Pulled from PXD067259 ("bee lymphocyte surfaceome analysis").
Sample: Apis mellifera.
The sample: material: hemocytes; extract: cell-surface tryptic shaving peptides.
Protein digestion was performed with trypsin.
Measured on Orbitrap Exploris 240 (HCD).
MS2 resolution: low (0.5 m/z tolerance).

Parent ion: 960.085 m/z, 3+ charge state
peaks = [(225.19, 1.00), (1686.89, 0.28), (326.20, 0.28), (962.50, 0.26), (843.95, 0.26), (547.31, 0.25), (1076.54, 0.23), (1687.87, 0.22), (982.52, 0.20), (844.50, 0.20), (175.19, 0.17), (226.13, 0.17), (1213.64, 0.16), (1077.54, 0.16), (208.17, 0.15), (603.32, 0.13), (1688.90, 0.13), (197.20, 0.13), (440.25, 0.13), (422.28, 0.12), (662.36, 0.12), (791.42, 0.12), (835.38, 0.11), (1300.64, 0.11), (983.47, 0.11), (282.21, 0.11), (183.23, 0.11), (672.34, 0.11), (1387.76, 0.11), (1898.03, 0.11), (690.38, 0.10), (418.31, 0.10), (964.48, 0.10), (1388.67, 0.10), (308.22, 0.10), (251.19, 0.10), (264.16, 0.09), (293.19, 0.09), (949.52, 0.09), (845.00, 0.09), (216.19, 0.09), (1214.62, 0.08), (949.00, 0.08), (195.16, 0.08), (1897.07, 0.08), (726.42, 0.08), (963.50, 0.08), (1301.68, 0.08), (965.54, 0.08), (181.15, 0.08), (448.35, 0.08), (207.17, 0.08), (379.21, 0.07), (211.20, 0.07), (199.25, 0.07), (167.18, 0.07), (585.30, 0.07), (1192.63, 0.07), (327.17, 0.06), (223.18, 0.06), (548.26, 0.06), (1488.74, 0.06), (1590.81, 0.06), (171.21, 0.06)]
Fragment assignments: 175.19 y1 | 418.31 y3 | 547.31 y4 | 662.36 y5 | 791.42 y6 | 1076.54 y9 | 1213.64 y10 | 1300.64 y11 | 1488.74 y13 | 1686.89 y15 | 843.95 y15 2+ | 1897.07 y17 | 949.00 y17 2+ | 225.19 b2 | 326.20 b3 | 440.25 b4 | 603.32 b5 | 690.38 b6 | 982.52 b8 | 1192.63 b10 | 207.17 b2-H2O | 208.17 b2-NH3 | 308.22 b3-H2O | 422.28 b4-H2O | 585.30 b5-H2O | 672.34 b6-H2O | 835.38 b7-H2O | 964.48 b8-H2O | 197.20 a2 | 548.26 y4 iso1 | 983.47 b8 iso1 | 1077.54 y9 iso1 | 1214.62 y10 iso1 | 1301.68 y11 iso1 | 1687.87 y15 iso1 | 1898.03 y17 iso1
ID: SHTNYSYEPLPTTSSHDGLEDENER (secure, 99%)
Modifications: none
Chemical formula: C120H176N34O49
Bonds covered: 16 of 24
Protein's organism: Apis mellifera
Neutral mass: 2877.233 Da
Residues the ladder does not order: S1-H2, Y7-E8, P9-L10, P11-T12, T13-S14, D17-L19, N23-E24